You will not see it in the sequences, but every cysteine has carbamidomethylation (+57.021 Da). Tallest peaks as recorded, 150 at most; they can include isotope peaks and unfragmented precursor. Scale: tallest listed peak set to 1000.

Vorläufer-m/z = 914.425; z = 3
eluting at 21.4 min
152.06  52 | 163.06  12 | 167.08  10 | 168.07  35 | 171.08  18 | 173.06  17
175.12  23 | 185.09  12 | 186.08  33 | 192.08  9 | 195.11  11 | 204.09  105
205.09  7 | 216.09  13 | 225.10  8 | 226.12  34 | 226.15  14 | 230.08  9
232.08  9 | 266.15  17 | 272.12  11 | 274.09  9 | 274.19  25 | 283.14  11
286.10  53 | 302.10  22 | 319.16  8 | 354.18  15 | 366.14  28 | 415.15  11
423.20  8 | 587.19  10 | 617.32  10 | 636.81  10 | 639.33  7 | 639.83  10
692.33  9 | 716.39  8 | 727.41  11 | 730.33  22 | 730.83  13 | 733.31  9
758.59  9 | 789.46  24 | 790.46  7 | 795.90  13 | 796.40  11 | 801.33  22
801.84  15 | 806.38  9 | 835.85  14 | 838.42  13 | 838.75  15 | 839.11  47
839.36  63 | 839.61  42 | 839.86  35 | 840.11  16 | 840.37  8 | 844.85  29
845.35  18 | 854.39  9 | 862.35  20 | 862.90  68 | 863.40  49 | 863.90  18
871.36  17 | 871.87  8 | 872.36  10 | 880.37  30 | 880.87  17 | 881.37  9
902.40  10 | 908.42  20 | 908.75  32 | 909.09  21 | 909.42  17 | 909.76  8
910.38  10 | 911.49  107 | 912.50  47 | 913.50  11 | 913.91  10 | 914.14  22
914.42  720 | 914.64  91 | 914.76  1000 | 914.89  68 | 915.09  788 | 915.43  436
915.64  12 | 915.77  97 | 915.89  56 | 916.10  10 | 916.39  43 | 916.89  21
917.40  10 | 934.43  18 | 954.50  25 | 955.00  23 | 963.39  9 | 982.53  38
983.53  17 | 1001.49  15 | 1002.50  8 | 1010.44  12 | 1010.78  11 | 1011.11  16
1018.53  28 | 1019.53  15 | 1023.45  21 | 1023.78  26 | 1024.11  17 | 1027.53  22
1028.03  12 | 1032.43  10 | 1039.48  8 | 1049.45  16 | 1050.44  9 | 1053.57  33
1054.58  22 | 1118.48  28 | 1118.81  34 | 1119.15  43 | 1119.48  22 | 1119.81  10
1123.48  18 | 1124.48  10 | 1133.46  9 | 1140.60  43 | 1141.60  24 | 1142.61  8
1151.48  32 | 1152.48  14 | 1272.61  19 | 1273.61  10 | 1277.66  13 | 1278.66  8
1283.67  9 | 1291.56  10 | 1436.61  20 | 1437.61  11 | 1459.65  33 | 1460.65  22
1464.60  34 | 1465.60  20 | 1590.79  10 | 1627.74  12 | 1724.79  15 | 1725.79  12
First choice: SRDESASETSTPSEHSAAPSPQVEVR
Match probability: 0.99
Chemical formula: C110H177N35O47; Calculated monoisotopic mass: 2740.2536 Da; Matched intensity: 64%; Observed mass: 2740.253 Da
Annotation: {"914.76": "p^3 13C", "915.09": "p^3 13C2", "914.42": "p^3", "915.43": "p^3 13C3", "911.49": "y8", "912.50": "y8 13C", "1140.60": "y11", "982.53": "y9", "1464.60": "b14", "1053.57": "y10", "1151.48": "b11", "908.75": "p-18^3 13C", "880.37": "b17^2", "844.85": "b16^2", "274.19": "y2", "1141.60": "y11 13C", "175.12": "y1", "801.33": "b15^2", "1054.58": "y10 13C", "909.09": "p-18^3 13C2", "1465.60": "b14 13C", "908.42": "p-18^3", "862.35": "b8", "1436.61": "a14", "845.35": "b16^2 13C", "1123.48": "a11", "871.36": "b17-18^2", "909.42": "p-18^3 13C3", "983.53": "y9 13C", "880.87": "b17^2 13C", "801.84": "b15^2 13C", "1152.48": "b11 13C", "835.85": "b16-18^2", "795.90": "y15^2", "1277.66": "y12", "1437.61": "a14 13C", "727.41": "y6", "796.40": "y15^2 13C", "913.50": "y8 13C2", "1124.48": "a11 13C", "1590.79": "y15", "639.83": "y12^2 13C", "1032.43": "b10-18", "963.39": "b9", "733.31": "b7", "881.37": "b17^2 13C2", "1133.46": "b11-18", "1050.44": "b10", "1278.66": "y12 13C", "1142.61": "y11 13C2", "1039.48": "y20-18^2", "639.33": "y12^2"}

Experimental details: The digestion used trypsin. Which fragmentation method? HCD.